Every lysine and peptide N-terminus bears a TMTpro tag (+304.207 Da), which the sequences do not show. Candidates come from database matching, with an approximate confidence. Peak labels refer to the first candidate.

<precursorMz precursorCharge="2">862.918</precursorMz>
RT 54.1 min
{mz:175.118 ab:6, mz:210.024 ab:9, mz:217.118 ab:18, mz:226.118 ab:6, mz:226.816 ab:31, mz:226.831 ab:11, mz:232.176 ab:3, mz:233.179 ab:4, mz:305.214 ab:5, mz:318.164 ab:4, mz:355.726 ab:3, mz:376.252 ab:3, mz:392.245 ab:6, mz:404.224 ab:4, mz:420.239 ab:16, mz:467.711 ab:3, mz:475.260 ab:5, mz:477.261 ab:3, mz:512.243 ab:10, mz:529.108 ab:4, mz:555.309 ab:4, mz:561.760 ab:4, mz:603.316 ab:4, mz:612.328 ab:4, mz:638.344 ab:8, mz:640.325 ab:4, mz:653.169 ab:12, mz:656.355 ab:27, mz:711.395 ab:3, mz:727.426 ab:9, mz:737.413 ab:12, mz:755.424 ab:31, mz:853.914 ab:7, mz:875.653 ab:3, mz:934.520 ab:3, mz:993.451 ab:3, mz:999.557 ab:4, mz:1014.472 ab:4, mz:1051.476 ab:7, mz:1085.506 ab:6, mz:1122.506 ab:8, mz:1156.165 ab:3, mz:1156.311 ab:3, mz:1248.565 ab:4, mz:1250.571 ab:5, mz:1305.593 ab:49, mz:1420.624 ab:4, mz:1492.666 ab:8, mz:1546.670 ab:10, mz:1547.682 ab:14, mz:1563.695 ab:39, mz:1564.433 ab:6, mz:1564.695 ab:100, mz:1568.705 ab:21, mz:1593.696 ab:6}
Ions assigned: 175.118 (y1), 305.214 (whole tag), 392.245 (a1), 404.224 (y4), 420.239 (b1), 475.260 (y5), 477.261 (b2), 603.316 (y6), 612.328 (a3), 640.325 (b3), 853.914 (p-H2O 2+), 1014.472 (y10), 1051.476 (b7), 1085.506 (y11), 1122.506 (b8), 1248.565 (y12), 1250.571 (b9), 1305.593 (y13)
Interpretation: DGYAD[-18.0106]GWAQAGTAR (0.85)
PTMs: dehydration on D5
Formula: C69[13C]7H110N20[15N]2O24
Theoretical neutral mass: 1723.8239 Da
Matched intensity: 24%
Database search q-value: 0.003
Residues the ladder does not order: D5-W7, G11-A13

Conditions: Digestion: trypsin. Tandem mass spectra were obtained on Orbitrap Fusion Lumos.